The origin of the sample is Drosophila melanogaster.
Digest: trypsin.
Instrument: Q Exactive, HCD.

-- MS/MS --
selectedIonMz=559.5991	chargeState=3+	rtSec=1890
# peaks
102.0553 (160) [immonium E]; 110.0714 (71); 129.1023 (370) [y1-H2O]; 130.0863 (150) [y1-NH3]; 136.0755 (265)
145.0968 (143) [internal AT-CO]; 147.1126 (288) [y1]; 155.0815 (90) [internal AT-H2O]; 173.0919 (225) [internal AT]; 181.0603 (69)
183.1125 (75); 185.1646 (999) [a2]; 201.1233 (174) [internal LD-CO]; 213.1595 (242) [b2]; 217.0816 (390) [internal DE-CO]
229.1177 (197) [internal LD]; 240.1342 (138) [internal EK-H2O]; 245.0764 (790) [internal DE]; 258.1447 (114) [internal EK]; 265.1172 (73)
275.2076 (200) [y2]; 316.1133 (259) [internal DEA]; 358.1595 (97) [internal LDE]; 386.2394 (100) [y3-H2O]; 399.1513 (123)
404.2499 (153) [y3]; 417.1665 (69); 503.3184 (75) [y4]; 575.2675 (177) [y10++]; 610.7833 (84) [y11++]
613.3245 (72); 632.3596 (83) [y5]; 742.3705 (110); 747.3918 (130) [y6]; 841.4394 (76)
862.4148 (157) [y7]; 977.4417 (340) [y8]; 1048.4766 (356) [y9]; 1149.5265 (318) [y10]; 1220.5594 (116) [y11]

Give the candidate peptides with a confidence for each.
#1 VLDEATADDDEVEKK (prob. 99%)

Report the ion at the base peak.
It is a2 at m/z 185.1646: the first 2 residues (VL), charge 1+, minus CO.

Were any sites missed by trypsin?
Number missed: 1, directly after K14.

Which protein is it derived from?
Uncharacterized protein, isoform C (Dmel\CG30122, E1JGL8), residues 517 to 531 (not unique: other genes encoding it, 3).

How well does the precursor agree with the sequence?
A theoretical m/z of 559.6002 puts the error at -2.0 ppm.